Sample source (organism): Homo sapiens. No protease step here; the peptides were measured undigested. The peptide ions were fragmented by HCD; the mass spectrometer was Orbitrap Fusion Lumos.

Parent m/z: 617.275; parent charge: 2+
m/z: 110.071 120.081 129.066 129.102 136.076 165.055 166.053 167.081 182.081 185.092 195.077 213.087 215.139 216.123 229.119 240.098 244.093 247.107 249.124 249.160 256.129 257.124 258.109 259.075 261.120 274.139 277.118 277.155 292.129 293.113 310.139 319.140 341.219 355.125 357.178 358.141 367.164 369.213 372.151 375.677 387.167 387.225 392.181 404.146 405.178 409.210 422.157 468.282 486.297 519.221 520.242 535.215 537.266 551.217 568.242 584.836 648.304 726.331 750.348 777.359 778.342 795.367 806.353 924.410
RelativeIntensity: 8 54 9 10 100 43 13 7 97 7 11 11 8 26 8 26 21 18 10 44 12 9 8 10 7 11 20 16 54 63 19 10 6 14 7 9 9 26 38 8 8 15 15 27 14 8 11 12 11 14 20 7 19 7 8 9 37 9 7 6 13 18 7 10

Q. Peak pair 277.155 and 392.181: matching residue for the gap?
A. Here the gap is 115.026, a match for aspartate (D) with its residue mass of 115.027.

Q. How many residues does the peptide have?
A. Number of residues: 9.

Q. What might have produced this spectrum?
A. YIDQQFEQY
Conf.: high, 99%

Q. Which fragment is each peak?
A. 136.076 (immonium Y); 182.081 (y1); 293.113 (y2-NH3); 292.129 (y2-H2O); 120.081 (immonium F); 249.160 (a2); 372.151 (internal-DQQ); 648.304 (b5); 240.098 (internal-EQ-H2O); 244.093 (internal-DQ); 277.118 (internal-FE); 520.242 (b4); 310.139 (y2); 795.367 (b6); 277.155 (b2); 392.181 (b3); 405.178 (internal-QFE); 519.221 (internal-DQQF); 778.342 (b6-NH3); 422.157 (y3-NH3); 924.410 (b7); 249.124 (internal-FE-CO); 257.124 (internal-QQ); 568.242 (y4-H2O); 258.109 (internal-EQ); 387.167 (internal-QFE-H2O); 229.119 (internal-ID); 357.178 (internal-IDQ); 777.359 (b6-H2O)

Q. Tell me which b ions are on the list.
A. b2, b3, b4, b5, b6 and b7.